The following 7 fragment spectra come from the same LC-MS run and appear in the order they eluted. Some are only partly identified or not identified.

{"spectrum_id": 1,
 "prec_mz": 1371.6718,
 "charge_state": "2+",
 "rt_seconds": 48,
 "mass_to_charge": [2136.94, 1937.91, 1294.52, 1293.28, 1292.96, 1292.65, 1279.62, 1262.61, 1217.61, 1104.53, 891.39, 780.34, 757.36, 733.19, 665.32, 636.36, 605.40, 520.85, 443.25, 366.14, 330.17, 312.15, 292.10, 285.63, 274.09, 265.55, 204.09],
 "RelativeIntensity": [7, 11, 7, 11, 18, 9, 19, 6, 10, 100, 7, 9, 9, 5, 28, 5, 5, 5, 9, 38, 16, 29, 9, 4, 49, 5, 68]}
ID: DTLIYPYSFYVYLPVQN(deam)GENFAK
Assignment confidence: 0.90
Molecular formula: C132H184N26O38; Explained intensity: 42%; Bond coverage: 6 of 22
Annotated peaks: 665.32 (y6) | 780.34 (y7) | 1104.53 (y10) | 1217.61 (y11) | 330.17 (b3) | 443.25 (b4) | 891.39 (y8-NH3) | 312.15 (b3-H2O)

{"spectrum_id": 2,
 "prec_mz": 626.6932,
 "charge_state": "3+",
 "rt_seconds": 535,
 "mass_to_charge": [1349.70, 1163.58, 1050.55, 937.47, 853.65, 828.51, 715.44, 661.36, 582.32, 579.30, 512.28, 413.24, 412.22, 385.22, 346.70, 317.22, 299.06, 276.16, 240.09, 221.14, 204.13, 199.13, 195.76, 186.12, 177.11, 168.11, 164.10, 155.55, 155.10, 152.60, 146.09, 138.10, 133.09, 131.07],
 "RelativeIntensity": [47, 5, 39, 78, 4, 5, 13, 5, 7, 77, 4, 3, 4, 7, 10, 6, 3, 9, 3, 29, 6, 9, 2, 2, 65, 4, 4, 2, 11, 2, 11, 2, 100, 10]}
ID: RLDH(cam)LMNLIGELVLGK
Assignment confidence: 0.60
Alternative assignments: (cam)-RLDHLMNLIGELVLGK (0.15); something unlisted (0.25)
The peaks do not settle the modification site.
Annotated peaks (best match): 204.13 (y2) | 317.22 (y3) | 715.44 (y7) | 828.51 (y8) | 385.22 (b3) | 579.30 (b4) | 346.70 (b5++) | 412.22 (b6++) | 937.47 (b7) | 1050.55 (b8) | 582.32 (b9++) | 1349.70 (b11) | 186.12 (y2-H2O) | 413.24 (internal LIGE)

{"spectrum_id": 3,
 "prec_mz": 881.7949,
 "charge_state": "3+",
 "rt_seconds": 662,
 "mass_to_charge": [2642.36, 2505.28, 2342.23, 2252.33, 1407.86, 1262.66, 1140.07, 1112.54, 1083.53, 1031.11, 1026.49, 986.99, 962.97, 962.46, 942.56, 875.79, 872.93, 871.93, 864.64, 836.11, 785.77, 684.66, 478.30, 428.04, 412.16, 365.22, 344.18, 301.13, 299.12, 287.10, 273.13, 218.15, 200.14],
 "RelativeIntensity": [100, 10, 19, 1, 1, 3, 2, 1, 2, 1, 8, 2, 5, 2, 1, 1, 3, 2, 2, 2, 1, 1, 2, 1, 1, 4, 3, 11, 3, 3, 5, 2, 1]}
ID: HYEDLSEKISRVMTYAQLLFAK picked at isotope +1
Assignment confidence: 0.90
Molecular formula: C120H188N30O35S; Explained intensity: 82%; Bond coverage: 7 of 21
Annotated peaks: 218.15 (y2) | 365.22 (y3) | 478.30 (y4) | 2342.23 (y20) | 2505.28 (y21) | 301.13 (b2) | 962.46 (b16++) | 1026.49 (b17++) | 200.14 (y2-H2O) | 412.16 (b3-H2O) | 273.13 (a2) | 875.79 (precursor-NH3+++) | 2642.36 (precursor) | 962.97 (b16++ isotope)

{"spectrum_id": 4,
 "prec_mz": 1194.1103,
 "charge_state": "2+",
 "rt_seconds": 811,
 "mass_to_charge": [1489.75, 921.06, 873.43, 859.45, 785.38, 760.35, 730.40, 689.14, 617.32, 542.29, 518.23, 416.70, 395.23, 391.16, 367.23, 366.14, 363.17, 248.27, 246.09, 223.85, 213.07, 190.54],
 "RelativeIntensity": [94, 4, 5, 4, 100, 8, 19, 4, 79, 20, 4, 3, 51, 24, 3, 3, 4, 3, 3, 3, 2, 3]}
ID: LN(-nh3)AIFNEIPADYAIELPSTNAK
Assignment confidence: 0.35
Alternative assignments: something unlisted (0.65)
Annotated peaks: 617.32 (y6) | 730.40 (y7) | 859.45 (y8) | 1489.75 (y14) | 395.23 (b4) | 542.29 (b5) | 785.38 (b7) | 367.23 (a4) | 391.16 (internal FNE)

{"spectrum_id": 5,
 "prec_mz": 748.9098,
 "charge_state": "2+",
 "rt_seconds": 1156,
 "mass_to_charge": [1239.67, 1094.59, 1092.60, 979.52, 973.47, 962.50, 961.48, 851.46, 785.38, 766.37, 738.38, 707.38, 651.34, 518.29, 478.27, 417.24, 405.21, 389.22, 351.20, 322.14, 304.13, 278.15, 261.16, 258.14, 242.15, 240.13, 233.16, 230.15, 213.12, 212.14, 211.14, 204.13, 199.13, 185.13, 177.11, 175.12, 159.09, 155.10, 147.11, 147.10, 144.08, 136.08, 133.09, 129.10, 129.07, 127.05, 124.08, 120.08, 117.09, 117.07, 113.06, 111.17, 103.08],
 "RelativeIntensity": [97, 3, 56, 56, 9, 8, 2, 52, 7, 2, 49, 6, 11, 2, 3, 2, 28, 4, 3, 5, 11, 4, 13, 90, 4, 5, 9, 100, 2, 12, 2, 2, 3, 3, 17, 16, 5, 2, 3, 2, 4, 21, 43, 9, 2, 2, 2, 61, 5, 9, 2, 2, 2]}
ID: (cam)-SLFLQLSSFLER
Assignment confidence: 0.65
Alternative assignments: something unlisted (0.35)
Annotated peaks: 175.12 (y1) | 417.24 (y3) | 651.34 (y5) | 738.38 (y6) | 851.46 (y7) | 979.52 (y8) | 1092.60 (y9) | 1239.67 (y10) | 258.14 (b2) | 405.21 (b3) | 518.29 (b4) | 962.50 (y8-NH3) | 240.13 (b2-H2O) | 117.07 (a1) | 230.15 (a2) | 233.16 (internal LF-CO) | 242.15 (internal LQ) | 261.16 (internal LF) | 304.13 (internal SSF-H2O) | 322.14 (internal SSF) | 389.22 (internal FLQ) | 120.08 (imm(F))

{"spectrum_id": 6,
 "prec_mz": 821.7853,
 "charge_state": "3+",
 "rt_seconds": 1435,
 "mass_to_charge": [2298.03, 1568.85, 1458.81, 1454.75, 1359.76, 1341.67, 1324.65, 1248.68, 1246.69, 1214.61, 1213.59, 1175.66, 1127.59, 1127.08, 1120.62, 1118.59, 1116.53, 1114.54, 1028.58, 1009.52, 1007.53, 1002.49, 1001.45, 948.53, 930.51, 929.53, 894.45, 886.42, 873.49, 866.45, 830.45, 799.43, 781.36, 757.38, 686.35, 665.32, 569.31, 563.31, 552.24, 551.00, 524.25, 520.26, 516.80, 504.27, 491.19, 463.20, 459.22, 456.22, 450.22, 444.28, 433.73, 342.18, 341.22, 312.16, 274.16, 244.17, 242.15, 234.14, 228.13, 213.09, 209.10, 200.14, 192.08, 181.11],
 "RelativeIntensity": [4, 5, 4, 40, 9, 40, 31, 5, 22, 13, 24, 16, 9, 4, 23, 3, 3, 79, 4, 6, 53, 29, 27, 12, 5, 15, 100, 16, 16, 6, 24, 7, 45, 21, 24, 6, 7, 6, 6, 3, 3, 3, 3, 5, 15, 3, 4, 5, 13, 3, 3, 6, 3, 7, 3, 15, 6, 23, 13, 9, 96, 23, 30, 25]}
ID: (cam)-GLNNIYTATVLAFVVGAQEAAKR
Assignment confidence: 0.70
Alternative assignments: something unlisted (0.30)
Annotated peaks: 830.45 (y8) | 929.53 (y9) | 1028.58 (y10) | 1175.66 (y11) | 1246.69 (y12) | 1359.76 (y13) | 1458.81 (y14) | 1118.59 (y21++) | 228.13 (b2) | 342.18 (b3) | 456.22 (b4) | 569.31 (b5) | 886.42 (b8-H2O) | 200.14 (a2)

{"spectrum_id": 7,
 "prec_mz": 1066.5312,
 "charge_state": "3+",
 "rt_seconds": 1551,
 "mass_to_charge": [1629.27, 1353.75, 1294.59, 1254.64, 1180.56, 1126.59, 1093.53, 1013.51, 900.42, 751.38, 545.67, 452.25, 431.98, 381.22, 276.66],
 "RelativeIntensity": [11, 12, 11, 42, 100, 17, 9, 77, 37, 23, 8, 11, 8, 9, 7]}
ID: AHSNVYDLLLQVM(ox)DNATLSDNLGNQASFK picked at isotope +3
Assignment confidence: 0.85
Alternative assignments: something unlisted (0.15)
Molecular formula: C137H216N38O48S; Explained intensity: 85%; Bond coverage: 9 of 28
Annotated peaks: 381.22 (y3) | 452.25 (y4) | 751.38 (y7) | 1093.53 (y10) | 1180.56 (y11) | 900.42 (b8) | 1013.51 (b9) | 1126.59 (b10) | 1254.64 (b11)

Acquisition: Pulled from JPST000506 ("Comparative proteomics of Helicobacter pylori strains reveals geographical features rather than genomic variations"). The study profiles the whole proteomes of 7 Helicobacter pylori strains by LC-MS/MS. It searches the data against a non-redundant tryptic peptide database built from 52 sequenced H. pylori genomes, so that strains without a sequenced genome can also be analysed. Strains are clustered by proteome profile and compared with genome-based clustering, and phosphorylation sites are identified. Experimental condition: organism: Helicobacter pylori. Digestion of the proteins employed trypsin.